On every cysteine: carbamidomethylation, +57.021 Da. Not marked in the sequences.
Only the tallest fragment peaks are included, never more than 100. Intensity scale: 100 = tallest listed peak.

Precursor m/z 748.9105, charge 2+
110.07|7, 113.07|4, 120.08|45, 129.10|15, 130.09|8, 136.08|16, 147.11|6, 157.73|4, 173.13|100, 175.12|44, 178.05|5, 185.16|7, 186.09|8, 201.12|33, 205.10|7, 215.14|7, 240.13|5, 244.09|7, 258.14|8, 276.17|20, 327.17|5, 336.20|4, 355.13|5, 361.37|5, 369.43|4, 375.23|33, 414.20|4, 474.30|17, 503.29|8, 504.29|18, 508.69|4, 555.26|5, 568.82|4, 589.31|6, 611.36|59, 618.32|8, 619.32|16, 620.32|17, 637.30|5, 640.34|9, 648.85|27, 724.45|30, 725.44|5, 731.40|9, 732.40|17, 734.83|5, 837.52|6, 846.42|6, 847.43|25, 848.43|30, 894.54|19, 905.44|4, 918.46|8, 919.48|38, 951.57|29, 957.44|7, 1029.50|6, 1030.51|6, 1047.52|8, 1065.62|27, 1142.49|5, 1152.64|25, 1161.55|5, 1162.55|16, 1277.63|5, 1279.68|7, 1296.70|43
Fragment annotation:
- 175.12: y1 +R
- 276.17: y2 +T
- 375.23: y3 +V
- 474.30: y4 +V
- 611.36: y5 +H
- 724.45: y6 +I
- 837.52: y7 +L
- 894.54: y8 +G
- 951.57: y9 +G
- 1065.62: y10 +N
- 1152.64: y11 +S
- 1296.70: y13 +GS
- 648.85: y13 2+
- 201.12: b2 +TV
- 258.14: b3 +G
- 1279.68: y13-NH3
- 640.34: y13-NH3 2+
- 240.13: b3-H2O
- 327.17: b4-H2O
- 414.20: b5-H2O
- 173.13: a2
- 110.07: immonium H
Sequences that fit:
1. TVGSSNGGLIHVVTR (99%)
Molecular formula: C63H109N21O21
Mass error: -2.8 ppm
Explained intensity: 55%
Protein: DNA-directed RNA polymerase II subunit RPB1 (RPO21, P04050)
Species: Saccharomyces cerevisiae
Residues whose order the peaks leave open: T1-V2

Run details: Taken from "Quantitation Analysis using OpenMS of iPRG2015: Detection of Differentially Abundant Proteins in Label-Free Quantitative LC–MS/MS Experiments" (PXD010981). The sample material stems from Saccharomyces cerevisiae. Protein digestion was performed with trypsin. MS instrument: Q Exactive | fragmentation: HCD.